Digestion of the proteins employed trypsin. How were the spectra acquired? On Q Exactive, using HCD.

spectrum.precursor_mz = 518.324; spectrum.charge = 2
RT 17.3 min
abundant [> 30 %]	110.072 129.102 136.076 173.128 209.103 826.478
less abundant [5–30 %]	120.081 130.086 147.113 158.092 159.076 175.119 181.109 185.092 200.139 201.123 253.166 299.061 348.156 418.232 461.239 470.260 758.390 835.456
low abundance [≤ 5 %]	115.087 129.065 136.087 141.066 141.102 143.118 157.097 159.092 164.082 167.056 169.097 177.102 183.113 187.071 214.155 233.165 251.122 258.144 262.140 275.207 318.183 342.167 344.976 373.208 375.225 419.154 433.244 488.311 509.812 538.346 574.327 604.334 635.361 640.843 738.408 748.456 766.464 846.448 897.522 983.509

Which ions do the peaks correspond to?
y1 +R: 175.119
y4 +HII: 538.346
y6 +VE: 766.464
b5: 635.361
b5^2: 318.183
b6 +I: 748.456
y1-NH3: 158.092
y6-NH3^2: 375.225
b2-NH3: 253.166
p-NH3^2: 509.812
immonium H: 110.072

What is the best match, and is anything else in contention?
IRVEHIIR - almost certain, 99%

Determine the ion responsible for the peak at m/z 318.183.
m/z 318.183 represents b5^2, namely the first 5 residues (IRVEH), charge 2+.

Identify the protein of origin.
IST1 homolog (IST1, P53990), residues 54 to 61.

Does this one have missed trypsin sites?
It contains 1, located after R2.

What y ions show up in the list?
y1, y4 and y6.